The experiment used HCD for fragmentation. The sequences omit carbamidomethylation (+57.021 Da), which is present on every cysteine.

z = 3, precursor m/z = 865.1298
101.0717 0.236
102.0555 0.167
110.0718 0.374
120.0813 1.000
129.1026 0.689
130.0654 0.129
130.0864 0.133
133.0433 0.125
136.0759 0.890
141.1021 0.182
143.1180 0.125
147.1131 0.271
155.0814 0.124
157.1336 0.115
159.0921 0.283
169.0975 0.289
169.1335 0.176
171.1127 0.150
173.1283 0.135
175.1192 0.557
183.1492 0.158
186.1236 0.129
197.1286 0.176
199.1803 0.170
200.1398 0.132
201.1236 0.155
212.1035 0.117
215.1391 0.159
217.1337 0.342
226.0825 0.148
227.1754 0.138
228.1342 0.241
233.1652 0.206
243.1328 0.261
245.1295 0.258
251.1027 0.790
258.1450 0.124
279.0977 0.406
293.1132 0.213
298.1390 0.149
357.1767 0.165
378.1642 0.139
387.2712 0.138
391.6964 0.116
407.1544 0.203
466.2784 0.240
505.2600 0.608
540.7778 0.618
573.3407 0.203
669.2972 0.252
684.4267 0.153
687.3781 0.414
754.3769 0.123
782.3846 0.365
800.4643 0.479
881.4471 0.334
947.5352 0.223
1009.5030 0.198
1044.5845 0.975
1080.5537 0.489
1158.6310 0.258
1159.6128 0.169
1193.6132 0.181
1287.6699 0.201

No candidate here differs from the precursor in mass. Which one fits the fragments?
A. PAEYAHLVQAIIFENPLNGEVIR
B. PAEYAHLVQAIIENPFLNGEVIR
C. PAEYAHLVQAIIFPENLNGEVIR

Answer: B
Matched b and y fragment ions: 17 for A, 19 for B and 17 for C.

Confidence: 99%
Fragment ions:
imm Q: 101.0717
imm E: 102.0555
imm H: 110.0718
imm F: 120.0813
imm Y: 136.0759
a2: 141.1021
b2: 169.0975
y1: 175.1192
internal II-CO: 199.1803
internal VQ-CO: 200.1398
internal NP: 212.1035
internal IE-CO: 215.1391
internal PF-CO: 217.1337
internal II: 227.1754
internal VQ: 228.1342
internal IE: 243.1328
internal PF: 245.1295
internal EY: 293.1132
b3: 298.1390
internal IEN: 357.1767
y3: 387.2712
b7^2: 391.6964
b9^2: 505.2600
b10^2: 540.7778
y5: 573.3407
b6: 669.2972
y6: 687.3781
b7: 782.3846
y7: 800.4643
b8: 881.4471
y8: 947.5352
b9: 1009.5030
y9: 1044.5845
b10: 1080.5537
y10: 1158.6310
y11: 1287.6699